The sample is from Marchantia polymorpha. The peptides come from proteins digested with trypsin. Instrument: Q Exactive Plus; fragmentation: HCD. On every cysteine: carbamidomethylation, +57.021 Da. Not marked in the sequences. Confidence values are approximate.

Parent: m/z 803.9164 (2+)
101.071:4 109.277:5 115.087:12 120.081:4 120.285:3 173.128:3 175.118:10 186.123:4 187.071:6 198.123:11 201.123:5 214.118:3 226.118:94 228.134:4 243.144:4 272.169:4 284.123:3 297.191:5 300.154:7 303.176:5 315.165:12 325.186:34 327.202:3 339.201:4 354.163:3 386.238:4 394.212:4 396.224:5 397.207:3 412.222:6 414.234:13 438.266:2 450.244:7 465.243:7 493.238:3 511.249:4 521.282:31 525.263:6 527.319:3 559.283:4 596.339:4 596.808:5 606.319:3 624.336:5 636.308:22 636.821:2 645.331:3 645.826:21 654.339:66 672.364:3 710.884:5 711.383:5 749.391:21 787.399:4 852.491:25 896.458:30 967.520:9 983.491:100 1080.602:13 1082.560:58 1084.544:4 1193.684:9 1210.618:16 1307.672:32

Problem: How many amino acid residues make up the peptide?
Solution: 14 amino acid residues.

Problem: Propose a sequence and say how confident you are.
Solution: ADLPQVSFIDAFQR
ID confidence: very high
Competing matches: none found

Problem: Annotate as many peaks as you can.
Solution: 983.491 = y(8), 226.118 = PQ internal, 654.339 = y(11)²⁺, 1082.560 = y(9), 325.186 = PQV internal, 1307.672 = y(11), 521.282 = y(4), 896.458 = y(7), 636.308 = y(5), 749.391 = y(6), 645.826 = y(11)-NH3²⁺, 1210.618 = y(10), 198.123 = PQ-CO internal, 175.118 = y(1), 450.244 = y(3), 300.154 = b(3), 187.071 = b(2), 525.263 = b(5), 303.176 = y(2), 711.383 = y(12)²⁺ 13C, 710.884 = y(12)²⁺, 624.336 = b(6), 596.808 = y(10)-H2O²⁺, 559.283 = PQVSF internal, 101.071 = Q immonium, 339.201 = LPQ internal, 120.081 = F immonium, 596.339 = a(6), 228.134 = QV internal, 645.331 = y(11)-H2O²⁺, 397.207 = b(4), 606.319 = b(6)-H2O, 438.266 = LPQV internal
Probable co-eluting peptide: SLNVLLDPALEAVPR, 2+, precursor 803.96. Ions: 201.123 = b(2), 272.169 = y(2), 315.165 = b(3), 414.234 = b(4), 527.319 = b(5), 852.491 = y(8), 967.520 = y(9), 1080.602 = y(10), 1193.684 = y(11)